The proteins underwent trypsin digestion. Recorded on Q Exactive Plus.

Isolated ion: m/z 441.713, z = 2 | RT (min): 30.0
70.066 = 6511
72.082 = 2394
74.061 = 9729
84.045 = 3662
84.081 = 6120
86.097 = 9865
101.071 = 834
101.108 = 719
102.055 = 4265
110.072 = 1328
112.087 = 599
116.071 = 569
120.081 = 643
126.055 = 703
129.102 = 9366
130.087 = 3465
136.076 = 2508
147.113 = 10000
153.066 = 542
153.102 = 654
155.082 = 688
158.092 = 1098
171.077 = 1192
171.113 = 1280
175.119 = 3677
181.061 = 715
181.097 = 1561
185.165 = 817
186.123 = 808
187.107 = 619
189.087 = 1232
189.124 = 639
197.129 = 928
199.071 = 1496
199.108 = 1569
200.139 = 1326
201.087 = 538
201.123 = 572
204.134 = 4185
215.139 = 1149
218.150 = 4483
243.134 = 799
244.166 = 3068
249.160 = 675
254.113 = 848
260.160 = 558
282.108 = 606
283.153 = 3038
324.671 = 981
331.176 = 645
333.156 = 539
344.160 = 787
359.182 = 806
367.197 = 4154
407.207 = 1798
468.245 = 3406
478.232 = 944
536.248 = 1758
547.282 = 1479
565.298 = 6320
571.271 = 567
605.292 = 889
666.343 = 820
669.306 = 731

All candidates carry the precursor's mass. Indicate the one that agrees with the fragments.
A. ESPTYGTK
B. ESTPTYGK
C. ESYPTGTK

ESTPTYGK, option B. Number of matched b and y ions: 3 for A, 7 for B and 2 for C.

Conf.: confident, 99%
Fragment annotation: 70.066 -> imm(P) | 74.061 -> imm(T) | 84.045 -> imm(E-H2O) | 84.081 -> imm(K-NH3) | 101.108 -> imm(K) | 102.055 -> a(1) | 129.102 -> y(1)-H2O | 130.087 -> y(1)-NH3 | 136.076 -> imm(Y) | 147.113 -> y(1) | 186.123 -> y(2)-H2O | 187.107 -> y(2)-NH3 | 189.087 -> a(2) | 199.071 -> b(2)-H2O | 204.134 -> y(2) | 283.153 -> y(5)^2 | 324.671 -> y(6)-H2O^2 | 367.197 -> y(3) | 468.245 -> y(4) | 547.282 -> y(5)-H2O | 565.298 -> y(5) | 666.343 -> y(6)